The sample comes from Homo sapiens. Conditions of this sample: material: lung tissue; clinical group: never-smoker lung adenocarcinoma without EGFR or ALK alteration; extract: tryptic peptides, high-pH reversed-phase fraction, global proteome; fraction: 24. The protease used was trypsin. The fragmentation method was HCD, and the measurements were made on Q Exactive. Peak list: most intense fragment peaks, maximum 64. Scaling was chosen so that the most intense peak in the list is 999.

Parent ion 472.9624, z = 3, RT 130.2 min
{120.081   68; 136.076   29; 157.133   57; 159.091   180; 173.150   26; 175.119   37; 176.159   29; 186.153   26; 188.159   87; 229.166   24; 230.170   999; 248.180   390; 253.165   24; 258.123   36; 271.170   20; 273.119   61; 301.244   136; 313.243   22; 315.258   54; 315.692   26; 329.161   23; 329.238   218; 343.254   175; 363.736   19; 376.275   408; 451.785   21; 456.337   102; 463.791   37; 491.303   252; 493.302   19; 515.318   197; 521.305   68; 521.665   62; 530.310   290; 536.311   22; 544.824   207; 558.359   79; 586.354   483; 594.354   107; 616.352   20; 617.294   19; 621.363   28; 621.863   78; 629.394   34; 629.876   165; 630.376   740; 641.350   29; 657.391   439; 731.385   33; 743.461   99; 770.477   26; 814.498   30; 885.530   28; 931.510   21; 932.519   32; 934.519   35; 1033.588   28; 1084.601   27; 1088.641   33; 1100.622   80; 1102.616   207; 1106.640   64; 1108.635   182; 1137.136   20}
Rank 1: (tmt)-VWAAIRDK(tmt)
Chance of being right: 99%
PTMs: a TMT 6/10/11-plex tag on the N-terminus and a TMT 6/10/11-plex tag on K8
Molecular formula: C60[13C]8H111N15[15N]2O15
Calculated mass: 1415.8655 Da
Bond coverage: 7 of 7
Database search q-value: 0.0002
Stretches of unproven order: none
Matched peaks: [(376.275, "y1"), (491.303, "y2"), (451.785, "y6++"), (1088.641, "y7"), (544.824, "y7++"), (329.238, "b1"), (515.318, "b2"), (586.354, "b3"), (657.391, "b4"), (770.477, "b5"), (463.791, "b6++"), (521.305, "b7++"), (629.394, "y3-H2O"), (630.376, "y3-NH3"), (315.692, "y3-NH3++"), (743.461, "y4-NH3"), (814.498, "y5-NH3"), (885.530, "y6-NH3"), (536.311, "y7-NH3++"), (301.244, "a1"), (558.359, "a3"), (258.123, "int(WA)"), (329.161, "int(WAA)"), (159.091, "imm. W"), (230.170, "intact tag")]